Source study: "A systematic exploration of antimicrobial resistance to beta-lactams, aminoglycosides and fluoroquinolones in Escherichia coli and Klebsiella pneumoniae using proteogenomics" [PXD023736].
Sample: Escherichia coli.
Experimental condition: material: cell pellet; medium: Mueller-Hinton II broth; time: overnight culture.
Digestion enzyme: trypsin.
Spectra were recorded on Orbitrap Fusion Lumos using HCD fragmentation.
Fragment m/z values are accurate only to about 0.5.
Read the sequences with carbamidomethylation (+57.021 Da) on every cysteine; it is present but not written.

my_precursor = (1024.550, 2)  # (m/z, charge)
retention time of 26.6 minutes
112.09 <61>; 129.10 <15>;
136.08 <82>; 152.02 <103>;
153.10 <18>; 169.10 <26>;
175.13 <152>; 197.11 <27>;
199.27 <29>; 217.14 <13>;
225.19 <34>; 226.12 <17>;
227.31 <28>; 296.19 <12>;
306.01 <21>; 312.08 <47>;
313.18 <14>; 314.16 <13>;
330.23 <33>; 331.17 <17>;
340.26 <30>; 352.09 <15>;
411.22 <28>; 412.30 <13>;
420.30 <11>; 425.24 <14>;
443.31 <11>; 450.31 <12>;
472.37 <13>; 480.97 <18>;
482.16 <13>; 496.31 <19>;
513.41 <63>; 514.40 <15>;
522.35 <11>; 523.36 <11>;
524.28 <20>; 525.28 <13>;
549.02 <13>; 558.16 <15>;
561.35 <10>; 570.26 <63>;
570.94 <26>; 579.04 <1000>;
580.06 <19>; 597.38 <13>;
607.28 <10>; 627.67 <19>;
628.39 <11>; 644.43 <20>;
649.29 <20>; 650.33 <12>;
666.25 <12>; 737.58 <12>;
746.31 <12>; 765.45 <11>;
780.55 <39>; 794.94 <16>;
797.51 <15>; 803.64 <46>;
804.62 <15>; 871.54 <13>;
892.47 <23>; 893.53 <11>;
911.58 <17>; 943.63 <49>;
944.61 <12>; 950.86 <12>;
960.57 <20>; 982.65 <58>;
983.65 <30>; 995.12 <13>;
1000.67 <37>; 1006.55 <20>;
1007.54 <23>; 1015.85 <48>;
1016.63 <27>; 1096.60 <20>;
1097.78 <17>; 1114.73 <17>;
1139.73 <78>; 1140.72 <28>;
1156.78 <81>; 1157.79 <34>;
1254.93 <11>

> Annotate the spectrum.
m/z 136.08: immonium Y
m/z 175.13: y1
m/z 199.27: a2
m/z 227.31: b2
m/z 513.41: y4
m/z 514.40: y4 isotope
m/z 579.04: y10(2+)
m/z 780.55: y7-NH3
m/z 803.64: y14(2+)
m/z 892.47: b8
m/z 893.53: b8 isotope
m/z 943.63: y8-NH3
m/z 944.61: y8-NH3 isotope
m/z 960.57: y8
m/z 1139.73: y10-NH3
m/z 1140.72: y10-NH3 isotope
m/z 1156.78: y10
m/z 1157.79: y10 isotope

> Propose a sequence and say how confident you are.
LLSENGYDPVYGARPLKR
Conf.: confident, 99%
Other contenders: n/a

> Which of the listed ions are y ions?
y1, y4, y8, y10 and y14.

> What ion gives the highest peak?
For m/z 579.04, the assignment is y10(2+): the last 10 residues (PVYGARPLKR), charge 2+.

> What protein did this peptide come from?
Chaperone protein ClpB (clpB, P63285), residues 802 to 819.

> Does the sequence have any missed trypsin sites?
1 (after K17).